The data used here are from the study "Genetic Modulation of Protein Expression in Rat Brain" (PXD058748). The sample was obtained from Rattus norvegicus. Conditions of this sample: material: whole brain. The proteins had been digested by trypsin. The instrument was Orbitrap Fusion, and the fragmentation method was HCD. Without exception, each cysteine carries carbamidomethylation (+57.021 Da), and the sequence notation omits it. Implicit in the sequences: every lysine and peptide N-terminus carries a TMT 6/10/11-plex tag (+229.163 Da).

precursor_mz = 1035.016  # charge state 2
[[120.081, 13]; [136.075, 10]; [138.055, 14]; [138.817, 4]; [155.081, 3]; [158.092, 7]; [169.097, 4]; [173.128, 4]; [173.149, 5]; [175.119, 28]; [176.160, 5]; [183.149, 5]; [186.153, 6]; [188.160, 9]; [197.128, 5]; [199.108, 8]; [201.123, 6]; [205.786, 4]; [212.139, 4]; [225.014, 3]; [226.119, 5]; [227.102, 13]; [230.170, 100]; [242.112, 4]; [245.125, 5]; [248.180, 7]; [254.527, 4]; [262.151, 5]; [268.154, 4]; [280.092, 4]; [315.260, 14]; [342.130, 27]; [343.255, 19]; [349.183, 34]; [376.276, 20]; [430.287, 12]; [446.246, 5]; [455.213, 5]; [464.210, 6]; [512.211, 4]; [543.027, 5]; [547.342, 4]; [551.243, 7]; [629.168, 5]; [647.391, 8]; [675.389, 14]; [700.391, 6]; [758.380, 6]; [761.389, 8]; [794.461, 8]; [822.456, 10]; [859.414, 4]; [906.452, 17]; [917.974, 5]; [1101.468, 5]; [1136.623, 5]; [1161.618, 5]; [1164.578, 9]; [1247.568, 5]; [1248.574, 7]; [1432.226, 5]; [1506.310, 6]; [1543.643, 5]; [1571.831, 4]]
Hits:
#1 LSTGSFPEDLLESDSSR (prob. 99%)
PTMs: only the fixed ones
Monoisotopic mass: 2068.0163 Da
Explained intensity: 57%
Cleavages seen: 10 of 16
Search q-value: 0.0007
Residues whose order the peaks leave open: T3-S5, P7-D9, L10-E12
Marked peaks:
imm(F): 120.081
y1-17: 158.092
y1: 175.119
intact tag: 230.170
y2-17: 245.125
y2: 262.151
a1: 315.260
PED internal: 342.130
b1: 343.255
y3: 349.183
b2: 430.287
PEDL internal: 455.213
y4: 464.210
y5: 551.243
a5: 647.391
b5: 675.389
a6: 794.461
b6: 822.456
y8: 906.452
y11: 1247.568
y11 13C: 1248.574